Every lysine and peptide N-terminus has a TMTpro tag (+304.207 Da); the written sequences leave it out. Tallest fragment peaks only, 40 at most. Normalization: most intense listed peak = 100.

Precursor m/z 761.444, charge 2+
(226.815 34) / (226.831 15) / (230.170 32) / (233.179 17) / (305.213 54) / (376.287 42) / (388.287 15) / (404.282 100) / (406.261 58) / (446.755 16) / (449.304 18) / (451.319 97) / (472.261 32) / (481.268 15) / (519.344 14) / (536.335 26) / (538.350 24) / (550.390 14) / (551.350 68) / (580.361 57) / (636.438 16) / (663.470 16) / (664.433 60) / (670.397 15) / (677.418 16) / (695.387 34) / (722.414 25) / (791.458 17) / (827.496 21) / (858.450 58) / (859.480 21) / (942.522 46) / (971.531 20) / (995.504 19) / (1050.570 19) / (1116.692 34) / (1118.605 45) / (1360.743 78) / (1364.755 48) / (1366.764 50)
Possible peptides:
- VFIYDEK (secure, 99%)
Matched intensity: 51%
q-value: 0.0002
Source protein: Predicted permease YjgP/YjgQ family (Bd2471, Q6MKD0)
Order taken from the database: none
Ion assignments:
(226.815 34) [?] / (226.831 15) [?] / (230.170 32) [?] / (233.179 17) [?] / (305.213 54) [whole tag] / (376.287 42) [a1] / (388.287 15) [?] / (404.282 100) [b1] / (406.261 58) [?] / (446.755 16) [?] / (449.304 18) [?] / (451.319 97) [y1] / (472.261 32) [?] / (481.268 15) [?] / (519.344 14) [?] / (536.335 26) [?] / (538.350 24) [?] / (550.390 14) [?] / (551.350 68) [b2] / (580.361 57) [y2] / (636.438 16) [a3] / (663.470 16) [?] / (664.433 60) [b3] / (670.397 15) [?] / (677.418 16) [?] / (695.387 34) [y3] / (722.414 25) [?] / (791.458 17) [?] / (827.496 21) [b4] / (858.450 58) [y4] / (859.480 21) [?] / (942.522 46) [b5] / (971.531 20) [y5] / (995.504 19) [?] / (1050.570 19) [?] / (1116.692 34) [?] / (1118.605 45) [y6] / (1360.743 78) [?] / (1364.755 48) [?] / (1366.764 50) [?]

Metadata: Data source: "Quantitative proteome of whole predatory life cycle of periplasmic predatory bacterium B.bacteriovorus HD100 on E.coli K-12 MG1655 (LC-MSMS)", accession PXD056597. In terms of species, the sample is from Bdellovibrio bacteriovorus HD100. The sample: strain: HD100 and K-12 MG1655; material: cell pellet; genotype: wild type; medium: Ca/HEPES buffer. Digestion protease: trypsin. Acquisition was done on Orbitrap Fusion Lumos.